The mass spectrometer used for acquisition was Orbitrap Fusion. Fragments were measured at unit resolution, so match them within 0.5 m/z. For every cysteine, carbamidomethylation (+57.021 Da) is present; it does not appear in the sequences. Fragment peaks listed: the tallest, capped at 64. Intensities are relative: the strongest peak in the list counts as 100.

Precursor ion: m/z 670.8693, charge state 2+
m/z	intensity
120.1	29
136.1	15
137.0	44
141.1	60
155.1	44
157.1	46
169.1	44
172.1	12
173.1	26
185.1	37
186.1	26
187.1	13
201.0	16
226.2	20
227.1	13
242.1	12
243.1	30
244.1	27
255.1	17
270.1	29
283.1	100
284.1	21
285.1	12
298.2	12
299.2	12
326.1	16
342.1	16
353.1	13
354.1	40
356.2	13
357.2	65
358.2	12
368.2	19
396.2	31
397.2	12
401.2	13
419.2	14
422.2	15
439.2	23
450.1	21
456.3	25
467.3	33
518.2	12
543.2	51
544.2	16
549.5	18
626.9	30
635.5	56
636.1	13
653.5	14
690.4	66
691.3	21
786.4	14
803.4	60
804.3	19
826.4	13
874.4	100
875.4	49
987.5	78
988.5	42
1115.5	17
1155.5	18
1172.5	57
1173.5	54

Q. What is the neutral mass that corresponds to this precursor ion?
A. The expression (m/z − 1.00728) × 2 evaluates to 1339.724 Da.

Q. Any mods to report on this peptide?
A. Yes, namely a heavy SILAC label on K13.

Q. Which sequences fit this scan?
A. APGQLALFSVSDK[Label:13C(6)15N(2)] (confidence 0.99)

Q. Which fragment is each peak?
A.
* 120.1 = F immonium
* 137.0 = y1-H2O
* 141.1 = a2
* 155.1 = y1
* 169.1 = b2
* 226.2 = b3
* 270.1 = y2
* 326.1 = a4
* 354.1 = b4
* 357.2 = y3
* 358.2 = y3 isotope
* 439.2 = a5 or y4-NH3
* 456.3 = y4
* 467.3 = b5
* 543.2 = y5
* 544.2 = y5 isotope
* 635.5 = y12 2+
* 690.4 = y6
* 691.3 = y6 isotope
* 786.4 = y7-NH3
* 803.4 = y7
* 804.3 = y7 isotope
* 874.4 = y8
* 875.4 = y8 isotope
* 987.5 = y9
* 988.5 = y9 isotope
* 1115.5 = y10
* 1172.5 = y11

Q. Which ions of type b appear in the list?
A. b2, b3, b4 and b5.

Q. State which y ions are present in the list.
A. y1, y2, y3, y4, y5, y6, y7, y8, y9, y10, y11 and y12.

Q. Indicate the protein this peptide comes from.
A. Bifunctional purine biosynthesis protein ATIC (ATIC, P31939), residues 2 to 14.